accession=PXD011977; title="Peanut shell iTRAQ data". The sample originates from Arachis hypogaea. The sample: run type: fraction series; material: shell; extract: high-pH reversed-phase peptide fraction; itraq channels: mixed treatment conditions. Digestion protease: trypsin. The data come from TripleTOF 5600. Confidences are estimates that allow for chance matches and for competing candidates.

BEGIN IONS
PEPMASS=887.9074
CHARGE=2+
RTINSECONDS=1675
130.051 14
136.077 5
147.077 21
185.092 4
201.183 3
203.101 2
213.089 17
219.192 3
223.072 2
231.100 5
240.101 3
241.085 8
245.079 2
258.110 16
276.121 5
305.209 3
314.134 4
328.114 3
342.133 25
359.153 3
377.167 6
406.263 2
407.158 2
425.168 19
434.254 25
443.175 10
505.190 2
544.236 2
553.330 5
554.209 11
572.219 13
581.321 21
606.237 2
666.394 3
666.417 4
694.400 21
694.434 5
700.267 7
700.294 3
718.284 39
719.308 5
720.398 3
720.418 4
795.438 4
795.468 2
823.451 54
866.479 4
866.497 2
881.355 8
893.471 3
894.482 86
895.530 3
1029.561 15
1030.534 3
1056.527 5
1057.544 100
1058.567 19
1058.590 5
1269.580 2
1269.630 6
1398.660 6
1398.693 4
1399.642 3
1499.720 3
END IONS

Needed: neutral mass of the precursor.
1773.800 Da = 2 × (m/z − 1.00728).

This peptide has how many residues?
12 amino acid residues.

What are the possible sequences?
[+304.2054]-EFLEAYPDETEQ
Confidence in the match: 99%

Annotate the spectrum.
- 1057.544: b6
- 894.482: b5
- 823.451: b4
- 718.284: y6
- 434.254: b1
- 342.133: int. PDE
- 147.077: y1
- 694.400: b3
- 581.321: b2
- 213.089: int. PD
- 258.110: y2-H2O
- 1029.561: a6
- 130.051: y1-NH3
- 572.219: int. PDETE
- 443.175: int. PDET
- 881.355: y7
- 700.267: y6-H2O
- 1398.660: b9
- 1269.630: b8
- 377.167: y3
- 553.330: a2
- 276.121: y2
- 231.100: int. ET
- 136.077: imm Y
- 185.092: int. PD-CO
- 666.417: a3
- 359.153: y3-H2O
- 1399.642: b9 13C
- 1499.720: b10
- 305.209: cleaved tag
- 866.497: a5
- 505.190: int. YPDE
- 245.079: int. DE
- 203.101: int. ET-CO
- 406.263: a1

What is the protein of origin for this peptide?
Dual specificity protein phosphatase 4 (Ahy_A09g042676, A0A445BGJ5), residues 379 to 390; the same sequence is also encoded elsewhere (other genes: 1).